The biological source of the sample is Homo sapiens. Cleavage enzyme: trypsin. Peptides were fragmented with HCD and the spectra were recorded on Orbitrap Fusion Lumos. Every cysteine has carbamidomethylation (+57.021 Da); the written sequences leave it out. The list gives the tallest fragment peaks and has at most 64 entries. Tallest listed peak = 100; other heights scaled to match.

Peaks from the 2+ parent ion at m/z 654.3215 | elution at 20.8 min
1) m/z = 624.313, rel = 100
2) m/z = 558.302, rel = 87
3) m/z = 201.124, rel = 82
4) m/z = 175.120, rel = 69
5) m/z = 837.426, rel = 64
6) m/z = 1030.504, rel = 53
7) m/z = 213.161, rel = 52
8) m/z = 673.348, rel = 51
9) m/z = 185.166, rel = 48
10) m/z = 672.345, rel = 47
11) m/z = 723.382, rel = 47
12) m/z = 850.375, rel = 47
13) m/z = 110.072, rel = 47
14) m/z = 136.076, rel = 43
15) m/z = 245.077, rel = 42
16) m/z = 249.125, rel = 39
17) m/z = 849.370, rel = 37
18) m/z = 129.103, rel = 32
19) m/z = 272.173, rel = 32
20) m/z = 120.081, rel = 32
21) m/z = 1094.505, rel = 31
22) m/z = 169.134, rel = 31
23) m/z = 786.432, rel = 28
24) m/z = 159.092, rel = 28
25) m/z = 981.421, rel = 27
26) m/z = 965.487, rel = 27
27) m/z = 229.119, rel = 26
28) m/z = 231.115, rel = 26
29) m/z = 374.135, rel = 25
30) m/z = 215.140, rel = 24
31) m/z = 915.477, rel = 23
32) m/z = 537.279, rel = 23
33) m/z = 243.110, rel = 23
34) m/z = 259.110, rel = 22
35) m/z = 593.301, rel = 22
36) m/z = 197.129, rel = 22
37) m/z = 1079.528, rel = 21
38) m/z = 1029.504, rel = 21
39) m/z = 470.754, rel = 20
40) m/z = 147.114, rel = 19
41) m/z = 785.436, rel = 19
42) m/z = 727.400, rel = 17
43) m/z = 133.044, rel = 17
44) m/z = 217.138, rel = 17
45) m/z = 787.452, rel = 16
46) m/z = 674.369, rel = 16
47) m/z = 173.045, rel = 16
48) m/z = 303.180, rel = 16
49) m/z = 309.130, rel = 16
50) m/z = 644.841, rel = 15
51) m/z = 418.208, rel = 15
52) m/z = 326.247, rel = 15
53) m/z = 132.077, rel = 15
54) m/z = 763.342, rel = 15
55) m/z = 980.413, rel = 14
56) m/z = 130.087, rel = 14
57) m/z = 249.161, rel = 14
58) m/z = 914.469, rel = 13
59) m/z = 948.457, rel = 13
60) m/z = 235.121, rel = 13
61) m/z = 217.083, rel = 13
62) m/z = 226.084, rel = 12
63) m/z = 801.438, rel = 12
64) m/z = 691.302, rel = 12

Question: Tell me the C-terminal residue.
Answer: Arginine, symbol R.

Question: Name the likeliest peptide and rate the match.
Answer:
#1 DLNQNVSSFQR	99%

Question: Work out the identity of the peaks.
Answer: 120.081 -> F immonium | 175.120 -> y1 | 201.124 -> a2 | 229.119 -> b2 | 303.180 -> y2 | 537.279 -> y4 | 624.313 -> y5 | 723.382 -> y6 | 837.426 -> y7 | 948.457 -> y8-NH3 | 965.487 -> y8 | 1079.528 -> y9

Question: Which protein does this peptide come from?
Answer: V-type proton ATPase 116 kDa subunit a 2 (ATP6V0A2, Q9Y487), residues 39 to 49.

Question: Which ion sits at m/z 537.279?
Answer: The signal at m/z 537.279 corresponds to y4, namely the last 4 residues (SFQR), charge 1+.